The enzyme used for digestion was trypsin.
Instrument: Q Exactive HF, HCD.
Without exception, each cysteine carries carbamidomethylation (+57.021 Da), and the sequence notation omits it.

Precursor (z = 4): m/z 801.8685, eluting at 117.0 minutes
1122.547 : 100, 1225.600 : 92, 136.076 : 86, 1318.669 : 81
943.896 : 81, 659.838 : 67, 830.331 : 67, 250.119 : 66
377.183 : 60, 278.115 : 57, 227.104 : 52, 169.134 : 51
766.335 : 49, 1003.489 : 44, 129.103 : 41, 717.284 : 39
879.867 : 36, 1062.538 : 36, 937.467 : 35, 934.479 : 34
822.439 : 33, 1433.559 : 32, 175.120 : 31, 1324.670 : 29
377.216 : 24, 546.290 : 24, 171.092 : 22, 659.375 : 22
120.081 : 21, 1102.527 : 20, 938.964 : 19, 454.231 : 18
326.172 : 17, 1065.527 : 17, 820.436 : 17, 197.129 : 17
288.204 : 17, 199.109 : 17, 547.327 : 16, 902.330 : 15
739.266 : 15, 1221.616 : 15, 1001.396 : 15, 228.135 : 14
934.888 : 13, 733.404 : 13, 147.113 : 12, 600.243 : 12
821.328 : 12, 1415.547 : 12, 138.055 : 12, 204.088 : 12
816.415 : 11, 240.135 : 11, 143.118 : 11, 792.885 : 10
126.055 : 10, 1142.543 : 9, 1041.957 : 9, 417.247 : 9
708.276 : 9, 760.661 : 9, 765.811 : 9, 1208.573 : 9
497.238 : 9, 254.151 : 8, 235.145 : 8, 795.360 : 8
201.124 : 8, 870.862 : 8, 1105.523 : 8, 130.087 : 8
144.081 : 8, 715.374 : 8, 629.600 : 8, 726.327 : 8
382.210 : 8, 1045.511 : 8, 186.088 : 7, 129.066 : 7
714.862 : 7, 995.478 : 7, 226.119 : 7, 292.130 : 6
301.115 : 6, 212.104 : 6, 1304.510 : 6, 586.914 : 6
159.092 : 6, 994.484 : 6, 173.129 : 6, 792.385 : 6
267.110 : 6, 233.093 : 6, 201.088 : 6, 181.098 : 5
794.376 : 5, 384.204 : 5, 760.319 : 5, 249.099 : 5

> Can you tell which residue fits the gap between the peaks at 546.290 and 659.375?
A residue mass of 113.084, that of leucine or isoleucine (L/I), matches the observed gap of 113.085.

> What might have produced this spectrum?
1. EKDEEKEDDDAEPEVQPVGQDYIEEIR: 0.98

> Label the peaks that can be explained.
136.076 [Y immonium]; 169.134 [internal PV-CO]; 175.120 [y(1)]; 186.088 [internal GQ]; 197.129 [internal PV]; 199.109 [internal EP-CO]; 201.088 [internal AE]; 226.119 [internal QP]; 227.104 [internal EP]; 228.135 [internal VQ]; 240.135 [b(2)-H2O]; 254.151 [internal PVG]; 288.204 [y(2)]; 301.115 [internal GQD]; 326.172 [internal PEV]; 382.210 [internal QPVG]; 417.247 [y(3)]; 454.231 [internal PEVQ]; 497.238 [internal PVGQD]; 546.290 [y(4)]; 586.914 [b(15) 3+]; 629.600 [b(16) 3+]; 659.375 [y(5)]; 659.838 [y(11) 2+]; 708.276 [b(12)-H2O 2+]; 714.862 [y(12)-H2O 2+]; 717.284 [b(12) 2+]; 765.811 [b(13) 2+]; 821.328 [b(14)-H2O 2+]; 822.439 [y(6)]; 830.331 [b(14) 2+]; 870.862 [b(15)-H2O 2+]; 879.867 [b(15) 2+]; 934.888 [b(16)-H2O 2+]; 937.467 [y(7)]; 943.896 [b(16) 2+]; 1041.957 [b(18) 2+]; 1065.527 [y(8)]; 1105.523 [y(9)-NH3]; 1122.547 [y(9)]; 1221.616 [y(10)]; 1304.510 [b(11)]; 1318.669 [y(11)]; 1415.547 [b(12)-H2O]; 1433.559 [b(12)]

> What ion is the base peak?
The peak at m/z 1122.547 comes from y(9), that is, the last 9 residues (GQDYIEEIR), charge 1+.

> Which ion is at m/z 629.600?
Ion b(16) 3+ is the peak at m/z 629.600: the first 16 residues (EKDEEKEDDDAEPEVQ), charge 3+.

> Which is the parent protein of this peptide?
DZF domain-containing protein (A0A8R2HN63), residues 399 to 425 (shared; other genes: 2).